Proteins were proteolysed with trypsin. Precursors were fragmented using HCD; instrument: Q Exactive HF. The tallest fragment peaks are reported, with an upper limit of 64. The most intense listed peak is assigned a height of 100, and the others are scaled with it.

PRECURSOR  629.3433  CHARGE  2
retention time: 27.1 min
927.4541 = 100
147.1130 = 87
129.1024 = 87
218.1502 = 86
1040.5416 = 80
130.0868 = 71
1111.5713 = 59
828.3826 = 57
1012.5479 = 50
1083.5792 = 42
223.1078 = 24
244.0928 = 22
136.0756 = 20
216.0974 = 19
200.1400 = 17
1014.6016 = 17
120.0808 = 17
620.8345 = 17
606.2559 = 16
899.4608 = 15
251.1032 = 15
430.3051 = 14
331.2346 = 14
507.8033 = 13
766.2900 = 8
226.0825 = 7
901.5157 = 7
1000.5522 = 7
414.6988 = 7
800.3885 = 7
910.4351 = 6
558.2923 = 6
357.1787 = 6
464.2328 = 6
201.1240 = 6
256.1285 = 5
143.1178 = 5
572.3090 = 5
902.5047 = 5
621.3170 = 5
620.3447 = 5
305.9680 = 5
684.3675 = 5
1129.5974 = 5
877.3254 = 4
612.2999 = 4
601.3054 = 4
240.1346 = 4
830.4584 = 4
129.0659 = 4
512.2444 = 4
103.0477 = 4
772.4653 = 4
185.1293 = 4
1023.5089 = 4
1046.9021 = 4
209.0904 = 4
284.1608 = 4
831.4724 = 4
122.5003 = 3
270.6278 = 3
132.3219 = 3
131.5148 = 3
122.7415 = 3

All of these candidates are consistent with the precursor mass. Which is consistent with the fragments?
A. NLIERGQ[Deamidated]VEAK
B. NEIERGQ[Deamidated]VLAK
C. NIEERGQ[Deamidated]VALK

B fits best. How many b and y ions does each candidate match? 4 for A, 16 for B and 11 for C.

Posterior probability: 98%
Peak identities: 129.1024 y1-H2O; 130.0868 y1-NH3; 147.1130 y1; 185.1293 internal-LA; 200.1400 y2-H2O; 201.1240 y2-NH3; 216.0974 a2; 218.1502 y2; 226.0825 b2-H2O; 244.0928 b2; 331.2346 y3; 357.1787 b3; 414.6988 b7²⁺; 430.3051 y4; 464.2328 b8²⁺; 507.8033 y9²⁺; 620.3447 prec-H2O²⁺; 620.8345 prec-NH3²⁺; 772.4653 y7; 800.3885 a7; 828.3826 b7; 899.4608 a8; 901.5157 y8; 910.4351 b8-NH3; 927.4541 b8; 1012.5479 a9; 1014.6016 y9; 1023.5089 b9-NH3; 1040.5416 b9; 1083.5792 a10; 1111.5713 b10